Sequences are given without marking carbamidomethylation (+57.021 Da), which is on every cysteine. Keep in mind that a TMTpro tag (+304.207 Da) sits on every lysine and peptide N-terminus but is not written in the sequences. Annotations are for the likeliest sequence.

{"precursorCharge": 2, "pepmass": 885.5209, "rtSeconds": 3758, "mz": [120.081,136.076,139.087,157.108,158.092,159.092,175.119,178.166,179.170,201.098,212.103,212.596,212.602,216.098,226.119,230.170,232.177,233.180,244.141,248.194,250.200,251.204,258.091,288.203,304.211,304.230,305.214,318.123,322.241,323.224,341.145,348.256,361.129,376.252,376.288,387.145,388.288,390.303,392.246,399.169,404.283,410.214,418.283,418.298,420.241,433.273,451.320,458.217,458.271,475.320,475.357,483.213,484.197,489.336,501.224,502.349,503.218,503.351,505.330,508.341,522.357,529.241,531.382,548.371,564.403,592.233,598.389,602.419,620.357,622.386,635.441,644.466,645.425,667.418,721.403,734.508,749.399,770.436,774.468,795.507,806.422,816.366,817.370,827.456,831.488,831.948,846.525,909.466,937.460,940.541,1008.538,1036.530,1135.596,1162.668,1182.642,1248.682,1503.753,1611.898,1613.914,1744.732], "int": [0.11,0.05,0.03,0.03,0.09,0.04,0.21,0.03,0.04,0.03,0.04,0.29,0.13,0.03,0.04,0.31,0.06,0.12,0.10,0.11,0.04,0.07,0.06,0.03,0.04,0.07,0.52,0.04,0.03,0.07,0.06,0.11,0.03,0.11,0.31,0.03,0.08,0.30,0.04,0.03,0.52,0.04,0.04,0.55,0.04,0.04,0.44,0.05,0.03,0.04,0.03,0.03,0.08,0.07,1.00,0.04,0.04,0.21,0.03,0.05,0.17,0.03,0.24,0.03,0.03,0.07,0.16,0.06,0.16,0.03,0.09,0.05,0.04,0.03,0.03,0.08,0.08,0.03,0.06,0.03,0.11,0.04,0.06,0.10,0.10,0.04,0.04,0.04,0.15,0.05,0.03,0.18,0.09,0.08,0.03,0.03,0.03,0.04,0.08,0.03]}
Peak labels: y1 +K (451.320), y2 +A (522.357), y3 +I (635.441), y4 +V (734.508), b1 +I (418.298), b2 +S (505.330), b3 +D (620.357), b4 +E (749.399), b5 +G (806.422), b6 +M (937.460), b7 +V (1036.530), b8 +V (1135.596), b9 +I (1248.682), a1 (390.303), a4 (721.403), a6 (909.466), a7 (1008.538), intact tag (305.214)
Hits:
- ISDEGMVVIAK (99%)
Elemental formula: C66[13C]14H138N14[15N]4O23S | Calculated mass: 1769.0254 Da | Share of listed intensity explained: 30% | Cleavages seen: 10 of 10 | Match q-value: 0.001 | Protein: F-box and leucine-rich repeat protein 17 (Fbxl17, A0ABK0KYW3) | Organism: Rattus norvegicus

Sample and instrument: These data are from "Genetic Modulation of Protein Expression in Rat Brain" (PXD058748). Sample from Rattus norvegicus. Sample details: material: whole brain. Protein digestion was performed with trypsin. Mass spectrometer Orbitrap Fusion, fragmentation HCD.